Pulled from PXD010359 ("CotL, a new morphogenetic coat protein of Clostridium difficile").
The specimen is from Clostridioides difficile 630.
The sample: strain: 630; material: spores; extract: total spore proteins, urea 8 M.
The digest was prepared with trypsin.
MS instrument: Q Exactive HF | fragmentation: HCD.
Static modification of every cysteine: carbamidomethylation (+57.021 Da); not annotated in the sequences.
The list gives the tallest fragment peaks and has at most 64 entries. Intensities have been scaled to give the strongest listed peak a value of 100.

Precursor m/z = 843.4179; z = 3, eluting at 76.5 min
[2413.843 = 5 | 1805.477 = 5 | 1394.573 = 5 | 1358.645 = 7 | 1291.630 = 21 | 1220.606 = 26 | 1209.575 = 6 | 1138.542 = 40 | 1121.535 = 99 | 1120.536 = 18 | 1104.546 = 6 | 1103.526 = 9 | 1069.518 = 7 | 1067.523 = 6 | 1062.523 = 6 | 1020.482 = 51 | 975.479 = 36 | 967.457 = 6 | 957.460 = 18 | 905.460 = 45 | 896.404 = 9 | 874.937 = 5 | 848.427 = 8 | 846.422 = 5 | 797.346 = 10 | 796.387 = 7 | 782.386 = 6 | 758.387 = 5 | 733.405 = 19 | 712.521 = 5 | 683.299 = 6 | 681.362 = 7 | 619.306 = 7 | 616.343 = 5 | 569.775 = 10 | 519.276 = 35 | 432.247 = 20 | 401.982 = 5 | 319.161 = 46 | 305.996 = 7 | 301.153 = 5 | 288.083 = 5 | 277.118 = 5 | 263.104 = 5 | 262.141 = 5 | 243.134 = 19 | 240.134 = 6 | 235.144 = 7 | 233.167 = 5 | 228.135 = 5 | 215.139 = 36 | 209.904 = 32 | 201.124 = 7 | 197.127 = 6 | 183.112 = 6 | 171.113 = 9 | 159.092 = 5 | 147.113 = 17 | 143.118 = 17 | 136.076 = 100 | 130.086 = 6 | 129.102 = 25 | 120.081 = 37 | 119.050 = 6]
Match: EIVNKDFEYVAVTDGDTLSIGDK
Confidence: 0.99
Chemical formula: C111H174N26O41 | Monoisotopic mass: 2527.2330 Da | Matched intensity: 81% | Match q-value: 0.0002 | Protein: Oxidoreductase (CD630_16230, Q186H7) | Measured neutral mass: 2527.232 Da | Order taken from the database: E1-I2, V3-F7, T17-L18
Peak assignments: 147.113: y1; 262.141: y2; 319.161: y3; 432.247: y4; 519.276: y5; 733.405: y7; 848.427: y8; 905.460: y9; 1020.482: y10; 1121.535: y11; 1220.606: y12; 1291.630: y13; 243.134: b2; 846.422: b7; 975.479: b8; 1138.542: b9; 569.775: b9^2; 619.306: b10^2; 129.102: y1-H2O; 130.086: y1-NH3; 301.153: y3-H2O; 1103.526: y11-H2O; 681.362: b6-H2O; 957.460: b8-H2O; 1120.536: b9-H2O; 215.139: a2; 143.118: internal VA-CO; 171.113: internal VA; 183.112: internal VT-H2O; 201.124: internal VT; 263.104: internal DF; 277.118: internal FE; 288.083: internal DGD; 120.081: immonium F; 136.076: immonium Y